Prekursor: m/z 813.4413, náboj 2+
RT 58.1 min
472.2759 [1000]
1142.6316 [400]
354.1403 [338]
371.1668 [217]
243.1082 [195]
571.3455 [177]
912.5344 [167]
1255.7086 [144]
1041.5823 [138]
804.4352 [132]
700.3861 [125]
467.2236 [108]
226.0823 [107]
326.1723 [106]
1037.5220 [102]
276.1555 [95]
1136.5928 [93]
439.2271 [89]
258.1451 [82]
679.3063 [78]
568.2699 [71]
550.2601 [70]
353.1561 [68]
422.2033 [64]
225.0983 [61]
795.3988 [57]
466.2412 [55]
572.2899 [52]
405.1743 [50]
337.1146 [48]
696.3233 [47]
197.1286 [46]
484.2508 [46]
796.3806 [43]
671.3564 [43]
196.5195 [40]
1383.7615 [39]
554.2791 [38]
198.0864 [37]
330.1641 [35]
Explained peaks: internal VP = 197.13, b2-H2O = 225.10, b2-NH3 = 226.08, b2 = 243.11, y2-H2O = 258.15, y2 = 276.16, internal EVP = 326.17, internal TEV = 330.16, b3-H2O = 353.16, b3-NH3 = 354.14, b3 = 371.17, b4-H2O = 466.24, b4-NH3 = 467.22, y4 = 472.28, b4 = 484.25, b5-NH3 = 568.27, y5 = 571.35, b6-H2O = 696.32, y6 = 700.39, b7-H2O = 795.40, b7-NH3 = 796.38, precursor-H2O^2 = 804.44, y8 = 912.53, b9-H2O = 1037.52, y9 = 1041.58, b10-H2O = 1136.59, y10 = 1142.63, y11 = 1255.71, y12 = 1383.76
Candidate: QNQITEVIEVPVEK (prob. 99%)
Monoisotopic mass: 1624.8672 Da | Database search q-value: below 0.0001 | From protein: K Homology domain-containing protein (SMACR_06322, A0A8S9A2Y0) | Location: 1020-1033 | Order not fixed by the main ion series: Q1-N2, V7-I8, P11-V12, E13-K14

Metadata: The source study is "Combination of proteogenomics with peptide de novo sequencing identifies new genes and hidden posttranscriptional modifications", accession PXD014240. Origin (species): Sordaria macrospora. Sample conditions: strain: R19027 (wild type); genotype: wild type; genome: PRJNA391581; material: mycelium; time: 7 days; medium: BMM liquid medium; method: trypsin digestion, pH 8. Proteins were cut into peptides with trypsin.